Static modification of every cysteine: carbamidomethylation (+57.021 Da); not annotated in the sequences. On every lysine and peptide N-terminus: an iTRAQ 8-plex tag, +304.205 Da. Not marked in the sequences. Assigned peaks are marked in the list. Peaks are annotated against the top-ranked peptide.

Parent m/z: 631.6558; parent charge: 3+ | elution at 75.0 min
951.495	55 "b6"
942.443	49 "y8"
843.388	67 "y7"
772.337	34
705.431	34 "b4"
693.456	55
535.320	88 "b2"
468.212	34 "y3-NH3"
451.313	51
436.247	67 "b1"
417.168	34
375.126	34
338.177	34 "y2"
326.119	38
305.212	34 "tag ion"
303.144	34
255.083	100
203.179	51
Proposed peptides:
#1 MVIGMDVAASEFYR | 90%
Monoisotopic mass: 1891.9479 Da; Precursor error: -1.2 ppm; Matched intensity: 52%; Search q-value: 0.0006; From protein: Gamma-enolase (Eno2, P07323); Residues: 240-253; Taxon: Rattus norvegicus; Residues the ladder does not order: I3-G4, M5-D6, A8-F12, Y13-R14

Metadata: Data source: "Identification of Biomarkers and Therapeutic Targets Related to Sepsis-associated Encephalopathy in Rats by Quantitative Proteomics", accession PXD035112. The origin of the sample is Rattus norvegicus. Conditions of this sample: strain: Sprague-Dawley; material: whole brain tissue; time: 24 h after surgery; mixed groups: cecal ligation and puncture sepsis and sham surgery. Proteins were digested with trypsin. Run on TripleTOF 5600.